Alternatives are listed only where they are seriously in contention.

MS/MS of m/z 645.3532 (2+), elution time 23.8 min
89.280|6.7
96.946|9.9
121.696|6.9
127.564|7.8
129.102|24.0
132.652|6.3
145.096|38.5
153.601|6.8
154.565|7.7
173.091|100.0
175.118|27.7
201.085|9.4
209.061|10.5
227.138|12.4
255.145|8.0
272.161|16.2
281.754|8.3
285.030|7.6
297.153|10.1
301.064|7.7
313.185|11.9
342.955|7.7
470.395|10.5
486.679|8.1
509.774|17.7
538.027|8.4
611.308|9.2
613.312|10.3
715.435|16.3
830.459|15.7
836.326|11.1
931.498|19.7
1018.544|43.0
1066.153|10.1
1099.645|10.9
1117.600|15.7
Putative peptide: TAVSTDAEIVKR
Certainty: 0.90
Modifications: none | Elemental formula: C54H96N16O20 | Theoretical neutral mass: 1288.6987 Da | Error: -5.3 ppm | Share of listed intensity explained: 57% | Bond coverage: 6 of 11 | Protein's organism: Nitrospira moscoviensis | Precursor neutral mass: 1288.692 Da
Peak annotations: 145.096 = a2; 173.091 = b2; 175.118 = y1; 201.085 = int AE; 272.161 = b3; 509.774 = y9++; 715.435 = y6; 830.459 = y7; 931.498 = y8; 1018.544 = y9; 1117.600 = y10

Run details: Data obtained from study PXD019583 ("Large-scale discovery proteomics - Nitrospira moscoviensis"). The material is from Nitrospira moscoviensis. Experimental condition: run type: fraction series; strain: M-1; genome: NZ_CP011801.1; material: cells; medium: NOB mineral salts medium with nitrite; setting: membrane bioreactor, steady state; extract: soluble protein fraction, high pH reversed-phase fractionated; fraction: high pH fraction 2. The digest was prepared with trypsin. For these measurements the instrument was Q Exactive.